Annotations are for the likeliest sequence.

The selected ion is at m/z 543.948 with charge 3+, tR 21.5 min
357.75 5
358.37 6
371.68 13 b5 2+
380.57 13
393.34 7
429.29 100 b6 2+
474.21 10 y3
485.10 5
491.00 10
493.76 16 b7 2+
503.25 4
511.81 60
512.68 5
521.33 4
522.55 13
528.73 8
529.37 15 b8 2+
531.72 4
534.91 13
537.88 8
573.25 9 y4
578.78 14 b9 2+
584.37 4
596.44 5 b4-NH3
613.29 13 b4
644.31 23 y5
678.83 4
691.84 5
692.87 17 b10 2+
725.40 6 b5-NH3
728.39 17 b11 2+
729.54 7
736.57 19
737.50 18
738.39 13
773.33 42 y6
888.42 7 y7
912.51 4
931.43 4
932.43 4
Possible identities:
1. (tmt)-LRGGEDEAVC(nem)AR | confident, 99%
Elemental formula: C64[13C]4H113N20[15N]O23S
Theoretical neutral mass: 1628.8143 Da
Share of listed intensity explained: 56%
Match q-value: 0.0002
Source protein: Microtubule-associated protein 1S (Map1s, Q8C052)
Protein positions: 341-352

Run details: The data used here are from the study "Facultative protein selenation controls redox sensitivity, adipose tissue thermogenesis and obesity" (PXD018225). Sample: Mus musculus. The protease here was trypsin. Spectra from LTQ Orbitrap Velos, fragmentation method CID. Fragment m/z values are accurate only to about 0.5.